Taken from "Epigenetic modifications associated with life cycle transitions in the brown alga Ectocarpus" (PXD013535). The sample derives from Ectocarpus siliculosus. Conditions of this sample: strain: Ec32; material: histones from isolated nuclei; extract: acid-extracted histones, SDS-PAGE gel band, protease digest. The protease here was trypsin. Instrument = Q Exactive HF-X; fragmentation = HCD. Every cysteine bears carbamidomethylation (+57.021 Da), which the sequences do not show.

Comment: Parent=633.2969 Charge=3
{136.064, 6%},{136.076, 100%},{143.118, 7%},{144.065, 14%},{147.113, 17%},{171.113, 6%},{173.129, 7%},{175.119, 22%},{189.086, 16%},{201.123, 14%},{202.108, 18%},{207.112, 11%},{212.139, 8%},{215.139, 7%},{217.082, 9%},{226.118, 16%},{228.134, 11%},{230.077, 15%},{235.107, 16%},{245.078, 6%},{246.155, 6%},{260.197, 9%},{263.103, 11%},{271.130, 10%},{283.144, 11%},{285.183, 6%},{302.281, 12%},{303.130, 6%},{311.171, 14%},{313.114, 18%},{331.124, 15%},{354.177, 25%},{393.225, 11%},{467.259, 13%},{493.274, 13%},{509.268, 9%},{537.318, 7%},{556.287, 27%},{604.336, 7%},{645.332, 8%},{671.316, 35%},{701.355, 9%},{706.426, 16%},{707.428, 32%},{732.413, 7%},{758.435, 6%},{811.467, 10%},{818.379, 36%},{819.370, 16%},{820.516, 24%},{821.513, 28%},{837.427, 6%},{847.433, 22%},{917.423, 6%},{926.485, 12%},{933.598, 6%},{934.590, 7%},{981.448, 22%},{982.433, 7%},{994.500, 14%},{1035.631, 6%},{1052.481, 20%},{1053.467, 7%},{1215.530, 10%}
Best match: DTPQQIYAYFDYFAR 0.99
Mods: none | Chemical formula: C90H120N20O26 | Theoretical neutral mass: 1896.8683 Da | Error: +0.3 ppm | Intensity explained: 39% | Backbone bonds with an ion: 10 of 14 | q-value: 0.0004 | Neutral mass: 1896.869 Da
Peak labels:
- imm(Y), 136.08
- y6, 818.38
- y5, 671.32
- y4, 556.29
- internal-PQQ, 354.18
- y1, 175.12
- y7, 981.45
- y8, 1052.48
- a2, 189.09
- internal-PQQI, 467.26
- y3, 393.23
- y9, 1215.53
- b2, 217.08
- y2, 246.16
- b8, 917.42